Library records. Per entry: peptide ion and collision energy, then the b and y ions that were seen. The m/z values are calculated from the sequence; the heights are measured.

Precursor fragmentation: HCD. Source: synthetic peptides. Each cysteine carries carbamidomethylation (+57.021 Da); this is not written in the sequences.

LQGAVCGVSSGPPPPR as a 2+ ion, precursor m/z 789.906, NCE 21
- 175.119=0.040 "y1"
- 242.150=0.580 "b2"
- 272.172=0.090 "y2"
- 299.171=0.170 "b3"
- 369.224=0.300 "y3"
- 370.208=0.370 "b4"
- 466.277=0.260 "y4"
- 469.277=0.410 "b5"
- 555.772=0.050 "y11^2"
- 563.330=0.620 "y5"
- 605.306=0.050 "y12^2"
- 620.352=0.370 "y6"
- 629.308=0.220 "b6"
- 640.824=0.020 "y13^2"
- 669.335=0.440 "y14^2"
- 686.329=0.090 "b7"
- 707.383=0.260 "y7"
- 733.364=0.210 "y15^2"
- 785.397=0.510 "b8"
- 794.416=0.970 "y8"
- 872.429=0.140 "b9"
- 893.484=0.130 "y9"
- 950.505=0.550 "y10"
- 959.461=0.130 "b10"
- 1016.483=0.240 "b11"
- 1110.536=1.000 "y11"
- 1113.536=0.080 "b12"
- 1209.604=0.400 "y12"
- 1210.589=0.290 "b13"
- 1280.642=0.080 "y13"
- 1307.641=0.020 "b14"
- 1337.663=0.510 "y14"
- 1404.694=0.020 "b15"

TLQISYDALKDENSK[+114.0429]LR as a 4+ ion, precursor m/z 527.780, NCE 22
- 175.119=0.020 "y1"
- 215.139=0.570 "b2"
- 288.203=0.120 "y2"
- 309.190=0.040 "y4^2"
- 343.198=0.210 "b3"
- 429.905=0.020 "y10^3"
- 430.733=0.020 "y6^2"
- 456.282=0.070 "b4"
- 468.248=0.030 "y11^3"
- 522.602=0.090 "y12^3"
- 530.341=0.060 "y3"
- 543.314=0.050 "b5"
- 551.613=0.220 "y13^3"
- 552.294=0.160 "y8^2"
- 589.307=0.510 "y14^3"
- 608.836=0.120 "y9^2"
- 617.373=0.050 "y4"
- 631.994=1.000 "y15^3"
- 644.354=0.210 "y10^2"
- 669.688=0.060 "y16^3"
- 701.868=0.370 "y11^2"
- 731.416=0.030 "y5"
- 783.400=0.270 "y12^2"
- 821.404=0.030 "b7"
- 826.916=0.540 "y13^2"
- 883.458=0.040 "y14^2"

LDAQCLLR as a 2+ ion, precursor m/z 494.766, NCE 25
- 175.119=0.210 "y1"
- 229.118=0.730 "b2"
- 288.203=0.160 "y2"
- 300.155=0.150 "b3"
- 345.192=0.070 "y5^2"
- 380.710=0.270 "y6^2"
- 401.287=0.160 "y3"
- 428.214=0.070 "b4"
- 438.224=0.040 "y7^2"
- 561.318=0.750 "y4"
- 588.245=0.040 "b5"
- 689.376=0.380 "y5"
- 701.329=0.030 "b6"
- 760.413=1.000 "y6"
- 814.413=0.020 "b7"
- 875.440=0.670 "y7"

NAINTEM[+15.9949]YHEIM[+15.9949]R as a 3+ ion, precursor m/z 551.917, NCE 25
- 175.119=0.010 "y1"
- 186.087=0.390 "b2"
- 299.171=0.250 "b3"
- 435.238=0.020 "y3"
- 506.223=0.030 "y7^2"
- 564.281=0.020 "y4"
- 570.744=0.070 "y8^2"
- 621.268=0.190 "y9^2"
- 678.290=1.000 "y10^2"
- 701.340=0.020 "y5"
- 734.832=0.790 "y11^2"
- 740.316=0.020 "b12^2"
- 770.350=0.060 "y12^2"

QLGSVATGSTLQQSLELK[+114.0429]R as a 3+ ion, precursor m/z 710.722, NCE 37
- 175.119=0.440 "y1"
- 242.150=0.200 "b2"
- 299.171=0.050 "b3"
- 417.257=0.180 "y2"
- 485.272=0.140 "b5"
- 530.341=0.370 "y3"
- 556.309=0.070 "b6"
- 659.383=0.460 "y4"
- 772.468=0.420 "y5"
- 859.500=1.000 "y6"
- 987.558=0.700 "y7"
- 1115.617=0.540 "y8"
- 1228.701=0.150 "y9"
- 1329.749=0.080 "y10"
- 1473.802=0.080 "y12"